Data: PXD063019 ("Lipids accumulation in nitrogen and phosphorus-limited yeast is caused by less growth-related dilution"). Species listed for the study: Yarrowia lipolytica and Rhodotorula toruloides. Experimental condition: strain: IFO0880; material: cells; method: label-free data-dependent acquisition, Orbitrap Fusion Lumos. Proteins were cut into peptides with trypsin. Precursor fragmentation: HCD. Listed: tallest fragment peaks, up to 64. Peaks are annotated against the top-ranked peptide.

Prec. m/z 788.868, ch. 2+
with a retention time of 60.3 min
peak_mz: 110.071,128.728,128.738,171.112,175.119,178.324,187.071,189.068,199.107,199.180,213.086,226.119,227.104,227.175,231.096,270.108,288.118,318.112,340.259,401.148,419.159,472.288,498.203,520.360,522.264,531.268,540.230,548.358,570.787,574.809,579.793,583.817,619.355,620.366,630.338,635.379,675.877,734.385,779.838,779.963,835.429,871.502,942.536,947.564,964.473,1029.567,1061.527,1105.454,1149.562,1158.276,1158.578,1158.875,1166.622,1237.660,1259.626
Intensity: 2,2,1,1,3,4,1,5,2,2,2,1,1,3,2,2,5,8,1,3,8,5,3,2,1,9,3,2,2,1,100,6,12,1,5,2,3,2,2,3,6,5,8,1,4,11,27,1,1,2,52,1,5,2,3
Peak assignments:
| m/z | ion |
|---|---|
| 175.119 | y1 +R |
| 472.288 | y4 +PSL |
| 619.355 | y5 +F |
| 734.385 | y6 +D |
| 835.429 | y7 +T |
| 964.473 | y8 +E |
| 1061.527 | y9 +P |
| 531.268 | y9 2+ |
| 1158.578 | y10 +P |
| 579.793 | y10 2+ |
| 1259.626 | y11 +T |
| 189.068 | b2 +MG |
| 318.112 | b3 +E |
| 419.159 | b4 +T |
| 1105.454 | b10 |
| 522.264 | y9-H2O 2+ |
| 570.787 | y10-H2O 2+ |
| 401.148 | b4-H2O |
| 498.203 | b5-H2O |
| 171.112 | internal TP-CO |
| 187.071 | internal GE |
| 199.107 | internal TP |
| 213.086 | internal ET-H2O |
| 227.104 | internal PE |
| 231.096 | internal ET |
| 270.108 | internal GET-H2O |
| 288.118 | internal GET |
| 540.230 | internal PPETD |
Matches: {"MGETPPETDFPSLR": "confident"}
Modifications: none; Molecular formula: C68H105N17O24S; Theoretical neutral mass: 1575.7239 Da; Precursor neutral mass: 1575.721 Da